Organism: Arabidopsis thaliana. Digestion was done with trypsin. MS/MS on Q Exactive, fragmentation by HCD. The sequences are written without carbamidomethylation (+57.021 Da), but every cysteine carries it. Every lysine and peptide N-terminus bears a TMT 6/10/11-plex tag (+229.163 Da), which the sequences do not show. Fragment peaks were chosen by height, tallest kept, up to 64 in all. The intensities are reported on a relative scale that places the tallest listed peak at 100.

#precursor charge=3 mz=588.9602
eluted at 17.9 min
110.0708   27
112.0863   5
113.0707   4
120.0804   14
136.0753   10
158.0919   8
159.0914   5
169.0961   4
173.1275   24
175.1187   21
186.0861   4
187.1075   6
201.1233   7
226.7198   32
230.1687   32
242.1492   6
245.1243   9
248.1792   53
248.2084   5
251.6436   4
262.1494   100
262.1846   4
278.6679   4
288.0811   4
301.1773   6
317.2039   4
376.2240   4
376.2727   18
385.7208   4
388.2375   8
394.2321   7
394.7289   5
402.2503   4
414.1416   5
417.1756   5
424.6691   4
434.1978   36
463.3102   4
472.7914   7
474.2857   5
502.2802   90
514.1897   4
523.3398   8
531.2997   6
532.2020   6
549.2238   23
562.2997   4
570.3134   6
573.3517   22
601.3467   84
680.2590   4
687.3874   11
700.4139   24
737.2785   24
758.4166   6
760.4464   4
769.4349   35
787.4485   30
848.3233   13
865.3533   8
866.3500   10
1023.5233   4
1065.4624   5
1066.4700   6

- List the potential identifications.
  #1 SANVVSIQGMN(deam)GDSR (near certain)

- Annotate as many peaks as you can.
  - Imm-R-NH3, 112.0863
- y1-NH3, 158.0919
- int. VS-H2O, 169.0961
- int. SI-CO, 173.1275
- y1, 175.1187
- int. AN, 186.0861
- int. VS, 187.1075
- int. SI, 201.1233
- cleaved tag, 230.1687
- int. IQ, 242.1492
- y2-NH3, 245.1243
- y2, 262.1494
- int. N(deam)GD, 288.0811
- b1, 317.2039
- b2, 388.2375
- y4-NH3, 417.1756
- y8-NH3++, 424.6691
- y4, 434.1978
- a3, 474.2857
- b3, 502.2802
- y5-NH3, 532.2020
- y5, 549.2238
- a4, 573.3517
- b4, 601.3467
- y6, 680.2590
- b5, 700.4139
- y7, 737.2785
- b6-H2O, 769.4349
- b6, 787.4485
- y8-NH3, 848.3233
- y8, 865.3533
- y10, 1065.4624

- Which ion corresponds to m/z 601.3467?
  The peak at m/z 601.3467 comes from b4, that is, the first 4 residues (SANV), charge 1+.

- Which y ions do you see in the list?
  y1, y2, y4, y5, y6, y7, y8 and y10.

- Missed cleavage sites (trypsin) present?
  It has none.